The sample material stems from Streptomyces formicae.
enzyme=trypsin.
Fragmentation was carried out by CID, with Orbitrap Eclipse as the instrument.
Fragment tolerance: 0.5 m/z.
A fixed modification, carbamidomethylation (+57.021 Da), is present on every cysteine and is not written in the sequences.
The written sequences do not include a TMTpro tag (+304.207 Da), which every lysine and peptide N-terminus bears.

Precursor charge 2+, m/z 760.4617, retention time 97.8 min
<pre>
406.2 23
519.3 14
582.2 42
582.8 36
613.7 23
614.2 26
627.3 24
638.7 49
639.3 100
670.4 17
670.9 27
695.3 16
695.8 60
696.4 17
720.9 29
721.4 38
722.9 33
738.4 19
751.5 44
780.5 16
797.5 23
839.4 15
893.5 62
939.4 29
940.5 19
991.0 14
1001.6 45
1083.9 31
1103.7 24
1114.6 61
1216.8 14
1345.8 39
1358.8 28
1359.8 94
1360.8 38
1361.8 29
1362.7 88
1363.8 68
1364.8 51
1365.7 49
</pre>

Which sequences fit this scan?
TLGFGLPLLER
Posterior probability: 0.99

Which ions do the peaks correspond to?
406.2 -> b1, 519.3 -> b2, 627.3 -> y5, 695.3 -> a4, 751.5 -> precursor-18(2+), 780.5 -> b5, 797.5 -> y7, 893.5 -> b6, 1001.6 -> y9, 1103.7 -> b8, 1114.6 -> y10, 1216.8 -> b9, 1345.8 -> b10

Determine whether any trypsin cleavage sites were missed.
Count: 0.

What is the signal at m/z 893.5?
m/z 893.5 represents b6, namely the first 6 residues (TLGFGL), charge 1+.

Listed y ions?
y5, y7, y9 and y10.